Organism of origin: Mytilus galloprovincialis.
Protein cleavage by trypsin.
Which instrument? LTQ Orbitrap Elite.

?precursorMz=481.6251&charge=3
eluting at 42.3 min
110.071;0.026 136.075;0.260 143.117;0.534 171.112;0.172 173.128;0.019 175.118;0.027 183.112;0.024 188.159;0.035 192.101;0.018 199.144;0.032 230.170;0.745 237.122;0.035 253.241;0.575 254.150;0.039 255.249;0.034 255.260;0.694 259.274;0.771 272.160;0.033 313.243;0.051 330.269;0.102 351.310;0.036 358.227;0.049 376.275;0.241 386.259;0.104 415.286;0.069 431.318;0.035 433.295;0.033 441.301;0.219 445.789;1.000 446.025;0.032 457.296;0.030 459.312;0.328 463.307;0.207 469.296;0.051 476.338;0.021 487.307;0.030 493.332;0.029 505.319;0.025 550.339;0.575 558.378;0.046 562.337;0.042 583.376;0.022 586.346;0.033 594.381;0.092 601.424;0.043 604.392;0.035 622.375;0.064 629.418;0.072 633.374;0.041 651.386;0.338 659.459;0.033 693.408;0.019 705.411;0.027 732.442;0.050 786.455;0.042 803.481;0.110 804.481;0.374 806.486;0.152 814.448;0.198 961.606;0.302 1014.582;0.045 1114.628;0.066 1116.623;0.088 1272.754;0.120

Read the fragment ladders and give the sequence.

Given a precursor m/z of 481.6251 and a charge of 3+, the neutral mass equals 1441.853 Da.

y series read C-terminus first; origin at water plus a proton (19.018):
y1 376.275: +357.257 = K(+229.16)
y2 463.307: +87.032 = S
y3 550.339: +87.032 = S
y4 651.386: +101.047 = T
y5 814.448: +163.062 = Y
y7 1272.754: +458.306 = a gap (could be K(+229.16) + T, in either order)
MH+ minus the last y ion: 170.11 = a gap (could be A + V, or G + L/I, in either order)

b ladder as read from the N-terminus, with a proton (1.007) as the base:
b2 171.112: +170.105 = a gap (could be A + V, or G + L/I, in either order)
b3 272.160: +101.048 = T
b4 629.418: +357.258 = K(+229.16)

These steps get as far as <170.105>TK(+229.16)YTSSK(+229.16), leaving the gaps open.

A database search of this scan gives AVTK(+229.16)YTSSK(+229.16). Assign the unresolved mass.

AV accounts for the 170.105 gap (calc. 170.106).
Peptide mass: 1441.855 Da (calculated).

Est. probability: 0.99
Fragment annotation: 376.275 y(1); 463.307 y(2); 550.339 y(3); 651.386 y(4); 814.448 y(5); 1272.754 y(7); 171.112 b(2); 272.160 b(3); 629.418 b(4); 633.374 y(4)-H2O; 254.150 b(3)-H2O; 143.117 a(2); 601.424 a(4); 558.378 internal-VTK(+229.16); 622.375 internal-TK(+229.16)Y; 136.075 Y immonium; 230.170 tag ion